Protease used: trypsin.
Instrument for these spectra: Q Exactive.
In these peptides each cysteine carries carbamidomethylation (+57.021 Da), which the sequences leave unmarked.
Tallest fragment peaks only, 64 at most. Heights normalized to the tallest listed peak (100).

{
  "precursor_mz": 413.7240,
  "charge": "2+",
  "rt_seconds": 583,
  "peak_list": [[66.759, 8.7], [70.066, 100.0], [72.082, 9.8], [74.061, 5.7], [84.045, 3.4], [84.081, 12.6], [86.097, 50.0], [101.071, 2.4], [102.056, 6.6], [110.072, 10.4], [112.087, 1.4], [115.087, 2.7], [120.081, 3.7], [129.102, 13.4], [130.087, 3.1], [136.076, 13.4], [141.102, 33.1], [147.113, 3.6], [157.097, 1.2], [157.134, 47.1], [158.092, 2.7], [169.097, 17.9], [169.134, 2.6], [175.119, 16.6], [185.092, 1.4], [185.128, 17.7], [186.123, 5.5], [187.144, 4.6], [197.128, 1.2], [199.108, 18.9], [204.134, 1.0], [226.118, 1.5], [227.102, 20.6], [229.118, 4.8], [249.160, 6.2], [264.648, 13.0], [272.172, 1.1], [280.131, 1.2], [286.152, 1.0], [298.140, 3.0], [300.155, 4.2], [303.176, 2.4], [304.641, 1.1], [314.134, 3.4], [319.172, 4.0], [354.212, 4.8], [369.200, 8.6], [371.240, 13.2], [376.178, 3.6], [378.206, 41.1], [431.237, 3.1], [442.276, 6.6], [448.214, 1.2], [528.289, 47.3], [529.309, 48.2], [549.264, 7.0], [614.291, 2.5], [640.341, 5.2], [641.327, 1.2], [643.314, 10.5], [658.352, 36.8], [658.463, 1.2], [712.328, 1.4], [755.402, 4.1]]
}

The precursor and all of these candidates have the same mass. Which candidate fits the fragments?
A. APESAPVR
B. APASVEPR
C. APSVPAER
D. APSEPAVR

A (APESAPVR).

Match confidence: near certain
Marked peaks: 175.119 y1, 371.240 y3, 442.276 y4, 529.309 y5, 658.352 y6, 755.402 y7, 378.206 y7++, 169.097 b2, 298.140 b3, 158.092 y1-NH3, 354.212 y3-NH3, 640.341 y6-H2O, 641.327 y6-NH3, 369.200 y7-H2O++, 280.131 b3-H2O, 141.102 a2, 169.134 internal PV-CO, 197.128 internal PV, 199.108 internal PE-CO, 227.102 internal PE, 314.134 internal PES, 70.066 immonium P, 72.082 immonium V, 84.045 immonium E-H2O, 102.056 immonium E, 112.087 immonium R-NH3
Probably co-isolated: LYTESGR/2 at m/z 413.21, with 319.172 y3, 448.214 y4, 549.264 y5, 712.328 y6